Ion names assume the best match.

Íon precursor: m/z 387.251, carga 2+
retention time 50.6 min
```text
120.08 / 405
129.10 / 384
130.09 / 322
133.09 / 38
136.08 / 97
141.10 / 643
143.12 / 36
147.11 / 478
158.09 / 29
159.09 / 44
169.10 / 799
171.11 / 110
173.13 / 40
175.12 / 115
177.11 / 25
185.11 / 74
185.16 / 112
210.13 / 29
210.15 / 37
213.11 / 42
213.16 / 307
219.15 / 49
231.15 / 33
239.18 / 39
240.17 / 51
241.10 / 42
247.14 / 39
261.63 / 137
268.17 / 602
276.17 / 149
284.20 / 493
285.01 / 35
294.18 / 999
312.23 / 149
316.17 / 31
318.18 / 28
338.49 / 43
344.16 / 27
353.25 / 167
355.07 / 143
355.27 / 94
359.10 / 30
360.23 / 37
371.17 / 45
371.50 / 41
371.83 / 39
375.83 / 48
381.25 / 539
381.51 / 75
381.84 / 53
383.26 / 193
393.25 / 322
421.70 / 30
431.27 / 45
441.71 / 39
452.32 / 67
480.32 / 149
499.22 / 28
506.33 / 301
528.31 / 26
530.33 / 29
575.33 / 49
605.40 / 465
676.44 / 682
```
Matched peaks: y1 = 147.11 | y2 = 294.18 | y3 = 393.25 | y4 = 506.33 | y5 = 605.40 | y6 = 676.44 | b2 = 169.10 | b3 = 268.17 | b4 = 381.25 | b5 = 480.32 | y1-H2O = 129.10 | y1-NH3 = 130.09 | y2-H2O = 276.17 | a2 = 141.10 | a3 = 240.17 | a4 = 353.25 | a5 = 452.32 | internal AV-CO = 143.12 | internal AV = 171.11 | internal VL-CO = 185.16 | internal VL = 213.16 | internal VF-CO = 219.15 | internal VF = 247.14 | internal AVL = 284.20 | internal VLV = 312.23 | internal LVF = 360.23 | internal AVLV = 383.26 | imm(F) = 120.08
Sequence: PAVLVFK
Confidence: 99%
Mods: none
Intensity explained: 83%
Cleavages seen: 6 of 6
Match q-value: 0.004
Order taken from the database: none

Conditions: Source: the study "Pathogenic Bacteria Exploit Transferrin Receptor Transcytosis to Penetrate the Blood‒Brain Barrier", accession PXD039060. The biological material was derived from Homo sapiens. Proteins were subjected to digestion with trypsin. Instrument: Q Exactive HF (fragmentation by HCD).